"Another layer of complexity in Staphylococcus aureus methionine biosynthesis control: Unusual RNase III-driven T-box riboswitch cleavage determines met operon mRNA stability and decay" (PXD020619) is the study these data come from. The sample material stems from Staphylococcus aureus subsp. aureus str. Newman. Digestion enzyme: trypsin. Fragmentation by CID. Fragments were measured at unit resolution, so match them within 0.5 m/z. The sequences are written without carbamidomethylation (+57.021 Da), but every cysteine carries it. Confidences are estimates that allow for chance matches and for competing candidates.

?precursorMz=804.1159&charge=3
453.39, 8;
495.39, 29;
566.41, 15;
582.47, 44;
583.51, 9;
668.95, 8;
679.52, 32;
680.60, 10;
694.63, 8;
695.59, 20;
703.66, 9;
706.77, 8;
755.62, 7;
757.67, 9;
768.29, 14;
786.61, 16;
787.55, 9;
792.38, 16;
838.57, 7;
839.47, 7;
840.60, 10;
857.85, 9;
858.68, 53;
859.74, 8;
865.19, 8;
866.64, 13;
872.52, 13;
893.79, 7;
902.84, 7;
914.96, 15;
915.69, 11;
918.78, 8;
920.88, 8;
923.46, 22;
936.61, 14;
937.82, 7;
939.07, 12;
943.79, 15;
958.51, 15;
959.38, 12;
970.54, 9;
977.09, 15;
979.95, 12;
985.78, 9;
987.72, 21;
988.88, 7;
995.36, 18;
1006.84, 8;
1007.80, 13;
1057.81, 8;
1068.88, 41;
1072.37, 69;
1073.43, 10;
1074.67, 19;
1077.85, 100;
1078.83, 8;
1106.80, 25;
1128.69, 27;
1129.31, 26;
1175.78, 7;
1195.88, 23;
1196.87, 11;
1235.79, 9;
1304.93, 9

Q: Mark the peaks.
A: b5 453.39 | y4 495.39 | b6 566.41 | y5 582.47 | y5 isotope 583.51 | b14^2 668.95 | b7 679.52 | b7 isotope 680.60 | y6 695.59 | b15-H2O^2 703.66 | y7-H2O 840.60 | y7 or b17^2 858.68 | y16^2 866.64 | b10-H2O 918.78 | b10 936.61 | b19^2 958.51 | y18^2 979.95 | y8 987.72 | y8 isotope 988.88 | b20-H2O^2 1006.84 | b11 1007.80 | y20-H2O^2 1068.88 | b21^2 1072.37 | y9 1074.67 | y20^2 1077.85 | b12 1106.80 | b22^2 1128.69 | y10 1175.78 | b13 1235.79

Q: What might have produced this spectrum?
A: AGQPVLLGTVAVETSEYISNLLK(+8)
Posterior probability: 99%

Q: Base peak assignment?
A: The signal at m/z 1077.85 is annotated y20^2: the last 20 residues (PVLLGTVAVETSEYISNLLK), charge 2+.

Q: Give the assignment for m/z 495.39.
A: m/z 495.39: y4, the last 4 residues (NLLK), charge 1+.

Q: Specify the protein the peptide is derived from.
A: Protein translocase subunit SecA 1 (secA1, A6QF62), residues 434 to 456.

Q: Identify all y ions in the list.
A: y4, y5, y6, y8, y9, y10, y16, y18 and y20.